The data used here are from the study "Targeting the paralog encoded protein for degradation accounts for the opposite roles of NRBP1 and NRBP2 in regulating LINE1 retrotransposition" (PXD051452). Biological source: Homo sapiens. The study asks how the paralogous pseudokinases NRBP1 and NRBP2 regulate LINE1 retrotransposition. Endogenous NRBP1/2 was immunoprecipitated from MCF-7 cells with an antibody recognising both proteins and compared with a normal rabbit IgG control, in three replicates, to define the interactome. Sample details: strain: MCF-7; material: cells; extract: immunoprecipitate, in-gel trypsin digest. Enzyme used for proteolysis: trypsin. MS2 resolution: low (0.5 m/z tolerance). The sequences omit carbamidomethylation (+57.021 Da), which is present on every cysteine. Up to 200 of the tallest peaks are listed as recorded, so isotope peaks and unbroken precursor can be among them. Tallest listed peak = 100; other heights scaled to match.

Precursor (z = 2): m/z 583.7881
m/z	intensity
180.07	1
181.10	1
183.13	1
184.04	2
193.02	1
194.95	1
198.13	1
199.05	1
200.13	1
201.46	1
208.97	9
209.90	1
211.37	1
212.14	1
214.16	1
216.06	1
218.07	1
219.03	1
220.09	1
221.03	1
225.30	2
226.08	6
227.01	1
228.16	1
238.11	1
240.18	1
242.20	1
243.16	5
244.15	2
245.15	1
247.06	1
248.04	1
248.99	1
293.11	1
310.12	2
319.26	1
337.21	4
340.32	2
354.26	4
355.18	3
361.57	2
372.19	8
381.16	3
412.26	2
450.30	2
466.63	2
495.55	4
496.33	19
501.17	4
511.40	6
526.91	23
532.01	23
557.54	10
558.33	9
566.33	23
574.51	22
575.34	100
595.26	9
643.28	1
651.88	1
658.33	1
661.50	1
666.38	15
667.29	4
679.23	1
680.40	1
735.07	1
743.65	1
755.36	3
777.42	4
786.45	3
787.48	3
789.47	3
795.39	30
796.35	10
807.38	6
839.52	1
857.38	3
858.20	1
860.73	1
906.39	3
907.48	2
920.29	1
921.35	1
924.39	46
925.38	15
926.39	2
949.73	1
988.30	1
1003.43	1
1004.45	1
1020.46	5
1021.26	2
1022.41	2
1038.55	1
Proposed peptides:
#1 NKEEAAE(+14.02)YAK (confidence 90%)
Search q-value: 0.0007
Taxon: Homo sapiens
Assignments:
* 226.08 = b2-NH3
* 243.16 = b2
* 354.26 = b3-H2O
* 372.19 = b3
* 381.16 = y3
* 501.17 = b4
* 526.91 = y9²⁺
* 595.26 = y5
* 666.38 = y6
* 667.29 = y6 iso1
* 777.42 = y7-H2O
* 786.45 = b7
* 795.39 = y7
* 796.35 = y7 iso1
* 906.39 = y8-H2O
* 907.48 = y8-H2O iso1
* 924.39 = y8
* 925.38 = y8 iso1
* 1020.46 = b9
* 1021.26 = b9 iso1